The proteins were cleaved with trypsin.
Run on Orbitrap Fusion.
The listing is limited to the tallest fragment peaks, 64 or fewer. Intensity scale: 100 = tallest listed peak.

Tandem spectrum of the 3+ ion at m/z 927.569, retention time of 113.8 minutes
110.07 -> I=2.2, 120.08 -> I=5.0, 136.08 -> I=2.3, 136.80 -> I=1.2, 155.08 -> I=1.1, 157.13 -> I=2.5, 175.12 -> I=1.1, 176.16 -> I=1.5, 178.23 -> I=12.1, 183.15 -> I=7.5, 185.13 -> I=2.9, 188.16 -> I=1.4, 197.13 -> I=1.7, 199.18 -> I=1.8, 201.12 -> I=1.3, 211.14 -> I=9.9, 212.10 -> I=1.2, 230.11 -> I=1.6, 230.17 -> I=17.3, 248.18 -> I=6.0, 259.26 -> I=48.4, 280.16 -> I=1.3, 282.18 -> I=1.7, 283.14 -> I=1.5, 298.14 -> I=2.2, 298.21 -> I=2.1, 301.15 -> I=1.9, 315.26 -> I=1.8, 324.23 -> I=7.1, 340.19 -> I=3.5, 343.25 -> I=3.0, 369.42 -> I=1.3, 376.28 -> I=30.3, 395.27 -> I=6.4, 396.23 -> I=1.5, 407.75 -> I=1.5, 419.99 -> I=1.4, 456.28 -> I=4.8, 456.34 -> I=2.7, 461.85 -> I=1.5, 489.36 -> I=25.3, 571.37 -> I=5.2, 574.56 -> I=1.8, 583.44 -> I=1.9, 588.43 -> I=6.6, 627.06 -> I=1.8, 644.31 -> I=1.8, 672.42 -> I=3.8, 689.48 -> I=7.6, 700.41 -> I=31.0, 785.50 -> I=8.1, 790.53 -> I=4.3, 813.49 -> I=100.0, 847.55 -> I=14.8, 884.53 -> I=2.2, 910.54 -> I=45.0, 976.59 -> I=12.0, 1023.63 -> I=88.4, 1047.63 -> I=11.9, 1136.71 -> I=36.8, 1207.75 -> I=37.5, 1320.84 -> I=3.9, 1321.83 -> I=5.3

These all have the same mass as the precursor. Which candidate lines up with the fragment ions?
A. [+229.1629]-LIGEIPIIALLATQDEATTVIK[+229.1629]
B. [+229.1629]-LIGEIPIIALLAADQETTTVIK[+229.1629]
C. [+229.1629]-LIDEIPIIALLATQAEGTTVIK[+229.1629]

Answer: C

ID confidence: confident
Marked peaks:
* 157.13 = int. IA-28
* 183.15 = int. IP-28
* 185.13 = int. IA
* 201.12 = int. TV
* 211.14 = int. IP
* 212.10 = int. TQ-18
* 230.11 = int. TQ
* 230.17 = tag ion
* 283.14 = int. ATQ-18
* 298.21 = int. IIA
* 301.15 = int. ATQ
* 315.26 = a(1)
* 324.23 = int. IPI
* 340.19 = int. EIP
* 343.25 = b(1)
* 376.28 = y(1)
* 395.27 = int. PIIA
* 456.34 = b(2)
* 489.36 = y(2)
* 571.37 = b(3)
* 588.43 = y(3)
* 672.42 = a(4)
* 689.48 = y(4)
* 700.41 = b(4)
* 785.50 = a(5)
* 813.49 = b(5)
* 847.55 = y(6)
* 910.54 = b(6)
* 976.59 = y(7)
* 1023.63 = b(7)
* 1047.63 = y(8)
* 1136.71 = b(8)
* 1207.75 = b(9)
* 1320.84 = b(10)